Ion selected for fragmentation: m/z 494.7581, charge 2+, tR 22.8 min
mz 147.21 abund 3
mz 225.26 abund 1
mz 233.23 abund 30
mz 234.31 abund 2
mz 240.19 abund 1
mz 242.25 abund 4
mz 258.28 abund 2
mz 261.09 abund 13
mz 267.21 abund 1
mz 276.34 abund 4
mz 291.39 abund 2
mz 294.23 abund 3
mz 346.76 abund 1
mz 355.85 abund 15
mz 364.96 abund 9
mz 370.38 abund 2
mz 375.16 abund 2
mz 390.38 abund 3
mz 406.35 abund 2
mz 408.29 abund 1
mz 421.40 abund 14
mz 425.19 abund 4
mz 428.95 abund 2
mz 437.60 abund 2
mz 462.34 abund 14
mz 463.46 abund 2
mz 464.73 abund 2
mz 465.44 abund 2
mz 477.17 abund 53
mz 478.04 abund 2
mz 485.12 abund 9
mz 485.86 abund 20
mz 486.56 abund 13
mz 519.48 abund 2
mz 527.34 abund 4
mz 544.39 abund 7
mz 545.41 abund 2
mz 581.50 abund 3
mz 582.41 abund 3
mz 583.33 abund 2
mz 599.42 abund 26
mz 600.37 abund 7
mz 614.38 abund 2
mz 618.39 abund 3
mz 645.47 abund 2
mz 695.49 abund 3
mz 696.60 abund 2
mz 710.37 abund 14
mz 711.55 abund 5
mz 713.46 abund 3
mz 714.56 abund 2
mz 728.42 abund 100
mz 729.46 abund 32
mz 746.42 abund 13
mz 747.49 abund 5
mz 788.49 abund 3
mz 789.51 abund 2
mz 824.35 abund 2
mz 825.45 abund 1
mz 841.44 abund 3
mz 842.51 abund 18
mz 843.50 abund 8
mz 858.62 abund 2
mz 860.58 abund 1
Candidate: FIEHSVEK
Posterior probability: 99%
Lower-ranked matches: -
Chemical formula: C45H69N11O14; Calculated monoisotopic mass: 987.5025 Da; Matched intensity: 69%; Bond coverage: 7 of 7; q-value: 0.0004; Source protein: Ribulose-phosphate 3-epimerase (rpe, A0A139JTB4); Measured neutral mass: 987.502 Da; Order not shown by the fragments: none
Identified fragments:
147.21 → y1
233.23 → a2
258.28 → y2-H2O
261.09 → b2
276.34 → y2
355.85 → y6-H2O^2
364.96 → y6^2
390.38 → b3
421.40 → y7^2
462.34 → y4
463.46 → y4 isotope
485.86 → p-H2O^2
527.34 → b4
581.50 → y5-H2O
582.41 → y5-NH3
599.42 → y5
600.37 → y5 isotope
614.38 → b5
695.49 → b6-H2O
696.60 → b6-H2O isotope
710.37 → y6-H2O
711.55 → y6-H2O isotope
713.46 → b6
728.42 → y6
729.46 → y6 isotope
841.44 → y7
842.51 → b7
843.50 → b7 isotope

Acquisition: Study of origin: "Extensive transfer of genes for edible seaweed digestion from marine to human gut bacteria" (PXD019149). Species sampled: Bacteroides thetaiotaomicron. Sample details: strain: 3731. Cleaved with trypsin. These are CID spectra acquired on LTQ Orbitrap Classic. Fragment tolerance: 0.5 m/z.